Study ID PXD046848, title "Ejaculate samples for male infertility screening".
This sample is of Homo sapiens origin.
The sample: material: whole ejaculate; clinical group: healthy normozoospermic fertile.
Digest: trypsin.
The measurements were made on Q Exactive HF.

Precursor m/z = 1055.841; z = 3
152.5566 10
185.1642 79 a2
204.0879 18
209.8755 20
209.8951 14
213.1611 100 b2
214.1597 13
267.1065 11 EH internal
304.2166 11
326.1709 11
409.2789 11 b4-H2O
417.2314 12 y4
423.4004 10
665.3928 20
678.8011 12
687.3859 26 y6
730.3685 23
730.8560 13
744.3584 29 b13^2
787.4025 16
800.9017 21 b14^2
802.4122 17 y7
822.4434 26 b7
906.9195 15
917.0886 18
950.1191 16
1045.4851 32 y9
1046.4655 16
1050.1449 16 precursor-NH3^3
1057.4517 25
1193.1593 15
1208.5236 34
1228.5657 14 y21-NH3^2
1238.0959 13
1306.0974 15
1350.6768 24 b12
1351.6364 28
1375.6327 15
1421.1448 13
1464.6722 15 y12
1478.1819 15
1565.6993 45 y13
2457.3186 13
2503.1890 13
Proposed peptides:
1. IVITEHEVAQDDHLTQQYNEDRNPIST - 90%
Mods: none
Calculated monoisotopic mass: 3164.5010 Da
Bonds covered: 10 of 26
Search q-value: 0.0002
From protein: Semenogelin-2 (SEMG2, Q02383)
Residues: 556-582
Organism: Homo sapiens
Observed mass: 3164.501 Da
Residues the ladder does not order: I1-V2, I3-E7, V8-D12, Q16-Y18, N19-E20, R22-N23, P24-T27